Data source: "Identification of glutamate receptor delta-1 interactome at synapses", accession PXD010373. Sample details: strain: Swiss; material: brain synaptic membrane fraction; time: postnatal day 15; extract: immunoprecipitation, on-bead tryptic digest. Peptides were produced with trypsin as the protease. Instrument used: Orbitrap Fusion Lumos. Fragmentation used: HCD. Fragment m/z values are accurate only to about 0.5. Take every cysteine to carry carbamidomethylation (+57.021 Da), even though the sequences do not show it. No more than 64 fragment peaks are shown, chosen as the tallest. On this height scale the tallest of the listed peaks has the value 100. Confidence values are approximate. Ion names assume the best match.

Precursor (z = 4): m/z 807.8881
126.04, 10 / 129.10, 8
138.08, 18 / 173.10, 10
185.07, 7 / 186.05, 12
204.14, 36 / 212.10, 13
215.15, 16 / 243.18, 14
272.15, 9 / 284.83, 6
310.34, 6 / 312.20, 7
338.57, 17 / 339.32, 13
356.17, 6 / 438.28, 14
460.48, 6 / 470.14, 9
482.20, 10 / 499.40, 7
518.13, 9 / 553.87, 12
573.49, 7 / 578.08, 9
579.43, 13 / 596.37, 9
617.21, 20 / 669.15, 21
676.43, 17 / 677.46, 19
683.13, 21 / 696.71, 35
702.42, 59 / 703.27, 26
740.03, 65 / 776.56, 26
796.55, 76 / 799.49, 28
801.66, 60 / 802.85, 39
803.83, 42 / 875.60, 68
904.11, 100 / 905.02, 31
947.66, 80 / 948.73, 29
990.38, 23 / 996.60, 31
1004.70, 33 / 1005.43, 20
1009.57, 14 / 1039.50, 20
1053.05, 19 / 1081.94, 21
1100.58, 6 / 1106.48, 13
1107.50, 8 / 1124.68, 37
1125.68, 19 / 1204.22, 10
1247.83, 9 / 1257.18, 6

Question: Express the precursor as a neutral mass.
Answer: 3227.523 Da [(m/z − 1.00728) × 4].

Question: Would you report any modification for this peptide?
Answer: Modifications to report: none.

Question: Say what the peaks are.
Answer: 215.15: a2; 243.18: b2; 438.28: y8^2 or b8-H2O^2; 499.40: b4; 683.13: y13^2; 702.42: y21^3; 740.03: y14^2; 796.55: y15^2; 803.83: parent-H2O^4; 875.60: y8 or y17^2; 904.11: y18^2; 947.66: y19^2; 996.60: y30^3; 1004.70: y20^2; 1039.50: y31^3 or a10; 1053.05: y21^2; 1081.94: y22^2; 1106.48: b11-H2O; 1107.50: b11-H2O isotope; 1124.68: b11; 1125.68: b11 isotope; 1204.22: y25^2; 1247.83: y26^2

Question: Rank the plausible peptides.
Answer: LEQQVHSASSGPNSGSAINMSGVDSGEGTRLR (99%)

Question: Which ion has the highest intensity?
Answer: m/z 904.11 is y18^2: the last 18 residues (GSAINMSGVDSGEGTRLR), charge 2+.

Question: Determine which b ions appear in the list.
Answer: b2, b4 and b11.

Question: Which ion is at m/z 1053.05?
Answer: The signal at m/z 1053.05 is annotated y21^2: the last 21 residues (PNSGSAINMSGVDSGEGTRLR), charge 2+.

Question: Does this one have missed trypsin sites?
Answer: Yes, 1; the enzyme did not cut after R30.